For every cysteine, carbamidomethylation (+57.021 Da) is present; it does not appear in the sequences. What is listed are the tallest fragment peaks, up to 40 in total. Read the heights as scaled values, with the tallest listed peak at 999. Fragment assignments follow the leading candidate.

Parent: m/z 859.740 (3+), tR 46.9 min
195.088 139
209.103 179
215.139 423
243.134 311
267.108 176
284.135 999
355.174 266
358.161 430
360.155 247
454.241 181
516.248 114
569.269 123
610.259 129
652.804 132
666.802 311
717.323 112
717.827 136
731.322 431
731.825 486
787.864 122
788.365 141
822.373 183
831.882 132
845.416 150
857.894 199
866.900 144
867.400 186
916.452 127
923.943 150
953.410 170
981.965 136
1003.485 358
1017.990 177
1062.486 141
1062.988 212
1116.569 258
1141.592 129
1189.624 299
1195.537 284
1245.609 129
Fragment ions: 195.088 (int. HG), 209.103 (int. AH), 215.139 (a2), 243.134 (b2), 267.108 (int. EH), 284.135 (y3), 355.174 (y4), 358.161 (b3), 454.241 (y5), 569.269 (y6), 666.802 (b11^2), 731.322 (b12^2), 731.825 (b12^2+i), 787.864 (b13^2), 788.365 (b13^2+i), 822.373 (b14-18^2), 845.416 (y8), 857.894 (b15-18^2), 866.900 (b15^2), 867.400 (b15^2+i), 916.452 (y9), 953.410 (b8), 981.965 (y18^2), 1003.485 (y10), 1062.486 (b18^2), 1062.988 (b18^2+i), 1116.569 (y11), 1195.537 (b10), 1245.609 (y12)
What it could be:
1) IEDWASHNIEHEISAIYDVAHGA, probability 99%
Modifications: none | Monoisotopic mass: 2576.1932 Da | Share of listed intensity explained: 81% | Backbone bonds with an ion: 14 of 22 | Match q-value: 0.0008 | Source protein: Iron-containing alcohol dehydrogenase (Cthe_0101, A3DBL3) | Residues: 261-283 | Precursor neutral mass: 2576.198 Da | Order not shown by the fragments: I1-E2, W4-A5, S6-N8, I9-E10, I16-Y17, H21-A23

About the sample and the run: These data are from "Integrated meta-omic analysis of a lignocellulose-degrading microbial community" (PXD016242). Recorded for this sample: organism: SEM1b microbial consortium (Ruminiclostridium thermocellum, Coprothermobacter proteolyticus, Methanothermobacter thermautotrophicus and others); material: cells from culture; medium: spruce cellulose medium; time: 38 h. For digestion, trypsin was used. Fragment spectra were generated by HCD and measured on Q Exactive.